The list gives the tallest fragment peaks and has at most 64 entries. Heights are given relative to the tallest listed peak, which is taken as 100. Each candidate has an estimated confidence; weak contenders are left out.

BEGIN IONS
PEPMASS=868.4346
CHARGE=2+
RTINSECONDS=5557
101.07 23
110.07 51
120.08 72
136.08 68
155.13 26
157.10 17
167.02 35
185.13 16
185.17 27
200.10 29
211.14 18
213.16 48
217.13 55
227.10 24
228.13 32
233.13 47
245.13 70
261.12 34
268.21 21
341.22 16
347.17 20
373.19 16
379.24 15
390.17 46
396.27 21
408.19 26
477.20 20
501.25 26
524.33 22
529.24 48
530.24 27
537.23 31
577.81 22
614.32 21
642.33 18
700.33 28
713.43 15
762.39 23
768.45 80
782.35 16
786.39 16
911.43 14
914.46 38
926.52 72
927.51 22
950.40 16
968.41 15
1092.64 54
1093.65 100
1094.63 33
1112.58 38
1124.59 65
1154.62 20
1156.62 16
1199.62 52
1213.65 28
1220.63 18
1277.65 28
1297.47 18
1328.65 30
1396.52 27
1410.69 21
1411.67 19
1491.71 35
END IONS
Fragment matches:
* 155.13 = y1
* 268.21 = y2
* 396.27 = y3
* 524.33 = y4
* 768.45 = y6
* 926.52 = y8
* 1112.58 = y9
* 1199.62 = y10
* 1328.65 = y11
* 1491.71 = y12
* 245.13 = b2
* 408.19 = b3
* 537.23 = b4
* 968.41 = b8
* 379.24 = y3-NH3
* 786.39 = y13-NH3^2
* 950.40 = b8-H2O
* 217.13 = a2
* 373.19 = internal-PFQ
* 390.17 = internal-PYE
* 477.20 = internal-PYES
* 501.25 = internal-PFQQ
* 614.32 = internal-PFQQL
* 101.07 = imm(Q)
* 120.08 = imm(F)
* 136.08 = imm(Y)
Proposed peptide: FPYESWGTPFQQLK(+8) (very high, 99%)
Modified residues: a heavy SILAC label on K14
Formula: C78[13C]6H114N16[15N]2O22
Backbone bonds with an ion: 10 of 13
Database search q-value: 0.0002
Organism: Homo sapiens

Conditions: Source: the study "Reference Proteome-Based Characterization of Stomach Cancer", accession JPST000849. The sample was obtained from Homo sapiens. Experimental condition: strain: SNU-1; material: cells; health: stomach cancer; fraction: fraction 7. Protease for the digest: trypsin. Acquisition details: instrument Q Exactive, fragmentation HCD.